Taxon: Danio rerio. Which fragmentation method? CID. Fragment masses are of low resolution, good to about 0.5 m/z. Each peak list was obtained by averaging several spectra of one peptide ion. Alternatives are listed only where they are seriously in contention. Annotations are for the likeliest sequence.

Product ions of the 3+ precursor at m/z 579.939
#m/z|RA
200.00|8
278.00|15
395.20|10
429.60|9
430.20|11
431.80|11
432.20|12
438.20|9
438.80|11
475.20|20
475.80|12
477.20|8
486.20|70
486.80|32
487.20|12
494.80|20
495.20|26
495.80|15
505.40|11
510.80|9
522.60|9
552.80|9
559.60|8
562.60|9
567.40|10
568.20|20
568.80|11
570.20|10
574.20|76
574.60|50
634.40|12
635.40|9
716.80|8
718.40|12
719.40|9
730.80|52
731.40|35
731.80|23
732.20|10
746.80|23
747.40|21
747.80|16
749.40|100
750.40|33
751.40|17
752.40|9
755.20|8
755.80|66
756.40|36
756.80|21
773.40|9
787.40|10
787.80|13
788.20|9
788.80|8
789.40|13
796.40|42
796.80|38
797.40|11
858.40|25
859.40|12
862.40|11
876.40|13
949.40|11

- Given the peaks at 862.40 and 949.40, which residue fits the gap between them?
  gap=87.00; residue=serine (S); residue mass=87.03

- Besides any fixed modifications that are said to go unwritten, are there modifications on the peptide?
  Modifications to report: none.

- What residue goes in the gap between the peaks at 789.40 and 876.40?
  The step is 87.00; serine (S) has residue mass 87.03 and matches it.

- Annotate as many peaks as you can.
  278.00 = y2, 505.40 = y4, 634.40 = y5, 749.40 = y6, 862.40 = y7, 431.80 = y7^2, 949.40 = y8, 475.20 = y8^2, 510.80 = y9^2, 755.80 = y13^2, 718.40 = b6, 789.40 = b7, 395.20 = b7^2, 876.40 = b8, 438.80 = b8^2, 495.20 = b9^2, 552.80 = b10^2, 730.80 = b13^2, 796.40 = b14^2, 570.20 = b5-NH3, 486.20 = b9-H2O^2, 574.20 = precursor-H2O^3, 750.40 = y6+i

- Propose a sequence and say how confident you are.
  NITEEMASLDENIMK
Estimated probability: 0.99